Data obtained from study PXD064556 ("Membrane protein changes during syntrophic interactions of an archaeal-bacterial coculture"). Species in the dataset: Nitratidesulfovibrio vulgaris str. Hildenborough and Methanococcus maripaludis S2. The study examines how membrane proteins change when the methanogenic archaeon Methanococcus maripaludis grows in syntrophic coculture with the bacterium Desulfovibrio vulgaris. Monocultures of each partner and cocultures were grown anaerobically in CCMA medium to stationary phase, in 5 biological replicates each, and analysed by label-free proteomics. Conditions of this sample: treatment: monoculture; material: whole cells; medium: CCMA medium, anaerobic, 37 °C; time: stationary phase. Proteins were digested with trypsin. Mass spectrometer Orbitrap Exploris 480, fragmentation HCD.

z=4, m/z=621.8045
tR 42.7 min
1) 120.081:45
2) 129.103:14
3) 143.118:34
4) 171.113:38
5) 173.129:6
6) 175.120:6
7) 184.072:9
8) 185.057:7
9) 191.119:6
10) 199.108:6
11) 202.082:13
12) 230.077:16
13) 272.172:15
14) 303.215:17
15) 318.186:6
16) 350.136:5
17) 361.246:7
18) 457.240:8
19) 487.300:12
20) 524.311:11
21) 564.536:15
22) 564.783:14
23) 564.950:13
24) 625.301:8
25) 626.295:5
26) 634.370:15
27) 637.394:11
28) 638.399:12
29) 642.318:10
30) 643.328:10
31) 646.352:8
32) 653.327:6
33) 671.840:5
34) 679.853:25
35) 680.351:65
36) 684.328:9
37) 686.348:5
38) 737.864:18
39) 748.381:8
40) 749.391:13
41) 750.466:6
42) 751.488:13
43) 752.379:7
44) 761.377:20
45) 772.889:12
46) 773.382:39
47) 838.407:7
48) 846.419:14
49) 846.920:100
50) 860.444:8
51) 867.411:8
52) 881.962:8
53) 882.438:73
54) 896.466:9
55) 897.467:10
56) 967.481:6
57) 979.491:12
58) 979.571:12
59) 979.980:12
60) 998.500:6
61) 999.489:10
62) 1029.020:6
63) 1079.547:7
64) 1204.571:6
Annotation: y1 +R = 175.120, y2 +K = 303.215, y5 +DID = 646.352, y6 +D = 761.377, y7 +V = 860.444, y11 = 1204.571, y12^2 +Y = 684.328, y13^2 +K = 748.381, y17^2 = 979.491, y17^3 = 653.327, y18^2 +V = 1029.020, y18^3 = 686.348, y19^2 +T = 1079.547, y20^3 +P = 752.379, y20^4 = 564.536, b2 +ND = 230.077, y8-H2O^2 = 457.240, a2 = 202.082, SDF internal = 350.136, imm. F = 120.081, y20^4 13C = 564.783
Best candidate: NDPTVSDFIKYGESAVDDIDKR
Conf.: 99%
Calculated mass: 2483.1816 Da
Precursor mass error: +2.9 ppm
Share of listed intensity explained: 25%
Protein's organism: Methanococcus maripaludis
Precursor neutral mass: 2483.189 Da
Residues whose order the peaks leave open: N1-D2, S6-I9, G12-A15, D18-D20
Probably mixed in: KDNVANLQDLLIYTLK, charge 3, m/z 621.02; its peaks: y3 = 361.246, y4 = 524.311, y5 = 637.394, b9 = 998.500